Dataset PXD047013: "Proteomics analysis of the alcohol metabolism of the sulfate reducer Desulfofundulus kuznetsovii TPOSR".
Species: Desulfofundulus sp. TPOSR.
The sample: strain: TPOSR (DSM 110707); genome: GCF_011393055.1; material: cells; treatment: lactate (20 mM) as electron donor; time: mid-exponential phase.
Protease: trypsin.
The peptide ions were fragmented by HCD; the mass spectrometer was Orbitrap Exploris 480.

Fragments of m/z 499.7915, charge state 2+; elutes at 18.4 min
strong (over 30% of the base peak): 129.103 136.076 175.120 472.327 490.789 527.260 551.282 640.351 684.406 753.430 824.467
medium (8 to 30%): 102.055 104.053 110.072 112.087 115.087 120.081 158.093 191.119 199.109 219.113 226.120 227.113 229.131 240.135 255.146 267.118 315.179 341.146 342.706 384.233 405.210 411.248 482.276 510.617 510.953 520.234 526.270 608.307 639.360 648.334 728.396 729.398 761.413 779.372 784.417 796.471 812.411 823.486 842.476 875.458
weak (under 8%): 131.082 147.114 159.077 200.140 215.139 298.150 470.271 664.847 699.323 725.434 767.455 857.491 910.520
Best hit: ASRPDLLAR
Estimated probability: 99%
PTMs: none; Chemical formula: C42H75N15O13; Calculated monoisotopic mass: 997.5669 Da; Mass error: +1.6 ppm; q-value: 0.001; Protein match: tRNA (guanine-N(1)-)-methyltransferase (trmD, A0A1M6KUN3); Residues: 218-226; Neutral mass: 997.568 Da; Order not shown by the fragments: A1-S2, P4-D5
Annotated peaks: 112.087 (imm. R-NH3), 131.082 (a2), 158.093 (y1-NH3), 159.077 (b2), 175.120 (y1), 229.131 (y2-NH3), 298.150 (b3-NH3), 315.179 (b3), 342.706 (y6^2), 472.327 (y4), 482.276 (int(RPDL)), 490.789 (precursor-H2O^2), 527.260 (b5), 640.351 (b6), 684.406 (y6), 725.434 (a7), 753.430 (b7), 796.471 (a8), 823.486 (y7-NH3), 824.467 (b8), 910.520 (y8-NH3)